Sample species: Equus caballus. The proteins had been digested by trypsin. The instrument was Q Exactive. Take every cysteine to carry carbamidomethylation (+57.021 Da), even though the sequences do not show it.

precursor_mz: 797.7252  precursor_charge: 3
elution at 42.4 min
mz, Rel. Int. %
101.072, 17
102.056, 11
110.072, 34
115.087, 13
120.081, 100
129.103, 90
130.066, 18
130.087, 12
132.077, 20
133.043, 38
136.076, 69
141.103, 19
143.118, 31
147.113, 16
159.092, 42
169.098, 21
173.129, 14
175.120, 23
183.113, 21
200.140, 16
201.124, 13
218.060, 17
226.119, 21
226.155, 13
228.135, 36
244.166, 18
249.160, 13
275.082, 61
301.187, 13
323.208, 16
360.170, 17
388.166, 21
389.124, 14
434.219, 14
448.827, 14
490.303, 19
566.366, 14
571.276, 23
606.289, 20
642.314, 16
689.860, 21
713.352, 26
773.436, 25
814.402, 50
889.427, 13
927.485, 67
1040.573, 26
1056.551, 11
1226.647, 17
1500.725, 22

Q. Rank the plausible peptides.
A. INCGGIYIGGCWILTAAHCVR (prob. 0.99)

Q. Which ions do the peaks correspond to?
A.
136.076  immonium Y
927.485  y8
275.082  int. CGG
814.402  y7
159.092  immonium W
133.043  immonium C(cam)
228.135  b2
110.072  immonium H
713.352  y6
1040.573  y9
571.276  y4
175.120  y1
1500.725  y13
388.166  b3
360.170  a3
1226.647  y10
200.140  a2
642.314  y5
434.219  y3
389.124  int. NCGG

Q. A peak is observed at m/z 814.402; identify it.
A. At m/z 814.402 the ion is y7, which denotes the last 7 residues (TAAHCVR), charge 1+.